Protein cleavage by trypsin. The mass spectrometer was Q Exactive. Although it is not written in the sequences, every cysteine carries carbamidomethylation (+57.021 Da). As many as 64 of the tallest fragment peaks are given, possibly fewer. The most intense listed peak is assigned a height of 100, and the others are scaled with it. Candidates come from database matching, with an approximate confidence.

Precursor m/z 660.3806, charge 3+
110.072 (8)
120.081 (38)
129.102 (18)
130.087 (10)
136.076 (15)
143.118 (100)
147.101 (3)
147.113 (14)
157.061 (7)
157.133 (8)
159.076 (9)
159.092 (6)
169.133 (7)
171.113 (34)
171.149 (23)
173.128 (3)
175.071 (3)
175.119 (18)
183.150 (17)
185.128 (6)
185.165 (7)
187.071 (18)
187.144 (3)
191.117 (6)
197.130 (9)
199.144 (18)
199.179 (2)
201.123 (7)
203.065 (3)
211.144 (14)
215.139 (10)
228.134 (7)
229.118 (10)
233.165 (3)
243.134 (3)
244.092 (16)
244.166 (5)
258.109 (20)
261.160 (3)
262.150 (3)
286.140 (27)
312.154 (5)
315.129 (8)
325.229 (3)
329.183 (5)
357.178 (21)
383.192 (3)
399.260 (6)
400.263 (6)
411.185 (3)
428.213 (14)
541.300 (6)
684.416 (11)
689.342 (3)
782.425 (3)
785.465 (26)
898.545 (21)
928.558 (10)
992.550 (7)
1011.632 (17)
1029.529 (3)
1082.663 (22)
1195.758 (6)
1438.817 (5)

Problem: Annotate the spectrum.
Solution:
147.113 → y1 +K
684.416 → y6
785.465 → y7 +T
898.545 → y8 +I
1011.632 → y9 +L
1082.663 → y10 +A
1195.758 → y11 +L
171.113 → b2 +GL
286.140 → b3 +D
357.178 → b4 +A
428.213 → b5 +A
541.300 → b6 +I
129.102 → y1-H2O
130.087 → y1-NH3
143.118 → a2
329.183 → a4
157.133 → internal AI-CO
159.076 → internal TG
169.133 → internal PV-CO
185.128 → internal AI
187.071 → internal DA
187.144 → internal IT-CO
197.130 → internal PV
201.123 → internal LD-CO
215.139 → internal IT
228.134 → internal IN
229.118 → internal LD
243.134 → internal EL
244.092 → internal NE
258.109 → internal DAA
399.260 → internal ALIT

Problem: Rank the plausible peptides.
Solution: GLDAAINELALITGQRPVK (0.99)

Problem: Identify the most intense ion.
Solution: m/z 143.118: a2, the first 2 residues (GL), charge 1+, minus CO.

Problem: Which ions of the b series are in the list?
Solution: b2, b3, b4, b5 and b6.